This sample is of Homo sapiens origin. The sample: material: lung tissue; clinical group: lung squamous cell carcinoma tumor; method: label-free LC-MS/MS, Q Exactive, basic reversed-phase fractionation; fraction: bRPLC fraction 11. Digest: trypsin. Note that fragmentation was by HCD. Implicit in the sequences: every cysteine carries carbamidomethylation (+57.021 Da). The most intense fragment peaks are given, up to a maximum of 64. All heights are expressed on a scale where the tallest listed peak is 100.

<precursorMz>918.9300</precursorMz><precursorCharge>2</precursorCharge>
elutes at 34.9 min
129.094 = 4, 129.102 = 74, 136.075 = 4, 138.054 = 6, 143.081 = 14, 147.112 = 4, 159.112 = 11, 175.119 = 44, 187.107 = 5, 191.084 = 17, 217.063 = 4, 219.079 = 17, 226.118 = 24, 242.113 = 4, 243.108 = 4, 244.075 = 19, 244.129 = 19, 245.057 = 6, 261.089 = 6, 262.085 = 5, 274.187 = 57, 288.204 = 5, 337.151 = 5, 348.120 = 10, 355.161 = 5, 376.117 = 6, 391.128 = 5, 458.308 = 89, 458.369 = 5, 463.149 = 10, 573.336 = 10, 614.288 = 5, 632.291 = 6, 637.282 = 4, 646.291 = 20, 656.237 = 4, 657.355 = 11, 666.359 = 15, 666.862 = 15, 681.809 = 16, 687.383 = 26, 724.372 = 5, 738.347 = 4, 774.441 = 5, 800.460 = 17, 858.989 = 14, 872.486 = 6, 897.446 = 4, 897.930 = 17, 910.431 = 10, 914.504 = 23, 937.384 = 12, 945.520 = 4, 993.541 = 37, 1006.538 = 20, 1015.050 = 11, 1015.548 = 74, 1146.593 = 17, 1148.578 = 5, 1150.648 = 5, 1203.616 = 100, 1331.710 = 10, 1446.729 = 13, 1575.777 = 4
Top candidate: [Carbamyl]-SMEDKGMTNINDGLLR
Estimated confidence: secure
Alternative assignments: none close
PTMs: carbamylation on the N-terminus; Elemental formula: C73H125N23O28S2; Precursor error: -2.8 ppm; Cleavages seen: 13 of 15; Source protein: Inter-alpha-trypsin inhibitor heavy chain H3 (ITIH3, Q06033); Neutral mass: 1835.845 Da; Residues the ladder does not order: S1-M2, G13-L14
What each peak is: y1 +R 175.119, y2 +L 288.204, y4 +GL 458.308, y5 +D 573.336, y6 +N 687.383, y7 +I 800.460, y8 +N 914.504, y9 +T 1015.548, y10 +M 1146.593, y11 +G 1203.616, y12 +K 1331.710, y12 2+ 666.359, y13 +D 1446.729, y14 +E 1575.777, b2 +[Carbamyl]-SM 262.085, b3 +E 391.128, y12-H2O 2+ 657.355, b2-H2O 244.075, internal DK 244.129, internal ME 261.089, internal MED 376.117, y12 2+ isotope 666.862